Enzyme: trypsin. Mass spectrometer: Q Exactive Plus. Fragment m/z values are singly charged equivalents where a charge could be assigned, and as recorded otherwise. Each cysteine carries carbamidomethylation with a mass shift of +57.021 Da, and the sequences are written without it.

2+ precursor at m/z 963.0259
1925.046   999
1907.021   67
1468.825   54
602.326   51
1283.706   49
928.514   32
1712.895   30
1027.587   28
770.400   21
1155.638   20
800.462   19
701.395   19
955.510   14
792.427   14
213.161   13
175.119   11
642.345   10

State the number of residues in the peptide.
17 residues in total.

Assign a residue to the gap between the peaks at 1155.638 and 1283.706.
gap=128.068; residue=glutamine (Q); residue mass=128.059

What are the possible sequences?
VLEDGKQQVQVVGLQER [99%]

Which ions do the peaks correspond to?
175.119 y1
602.326 y5
701.395 y6
800.462 y7
928.514 y8
1027.587 y9
1155.638 y10
1283.706 y11
1468.825 y13
792.427 y14++
1712.895 y15
213.161 b2
642.345 b6
770.400 b7
1925.046 p

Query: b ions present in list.
b2, b6 and b7.

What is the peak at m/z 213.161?
mz=213.161; ion=b2; description=the first 2 residues (VL), charge 1+

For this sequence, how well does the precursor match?
The mass error is -0.3 ppm, as the calculated m/z is 963.0262.